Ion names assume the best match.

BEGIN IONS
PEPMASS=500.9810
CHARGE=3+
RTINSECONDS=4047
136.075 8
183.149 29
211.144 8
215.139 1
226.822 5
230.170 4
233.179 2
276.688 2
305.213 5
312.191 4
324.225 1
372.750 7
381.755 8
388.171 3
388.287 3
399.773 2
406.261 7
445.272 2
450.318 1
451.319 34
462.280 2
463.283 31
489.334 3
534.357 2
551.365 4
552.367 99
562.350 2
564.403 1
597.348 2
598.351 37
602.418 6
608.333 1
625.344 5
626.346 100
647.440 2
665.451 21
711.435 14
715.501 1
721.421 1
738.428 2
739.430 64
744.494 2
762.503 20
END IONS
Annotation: 136.075 is immonium Y | 183.149 is int(LP-CO) | 211.144 is int(LP) | 215.139 is int(IT) | 276.688 is y2++ | 305.213 is cleaved tag | 312.191 is int(PIT) | 324.225 is y3-H2O++ | 372.750 is y4-H2O++ | 381.755 is y4++ | 406.261 is b1 | 445.272 is b2-H2O | 451.319 is y1 | 463.283 is b2 | 534.357 is y2-H2O | 552.367 is y2 | 598.351 is a3 | 608.333 is b3-H2O | 626.346 is b3 | 647.440 is y3-H2O | 665.451 is y3 | 711.435 is a4 | 721.421 is b4-H2O | 739.430 is b4 | 744.494 is y4-H2O | 762.503 is y4
Peptide call: (+304.21)-TGYLPITK(+304.21)
Conf.: very strong, 99%
Molecular formula: C58[13C]14H119N11[15N]4O18
Theoretical neutral mass: 1499.9209 Da
Error: +0.2 ppm
Explained intensity: 92%
Backbone bonds with an ion: 7 of 7
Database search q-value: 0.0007
Neutral mass: 1499.921 Da
Order taken from the database: none

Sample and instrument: The sample was digested using trypsin. MS used: Orbitrap Fusion Lumos.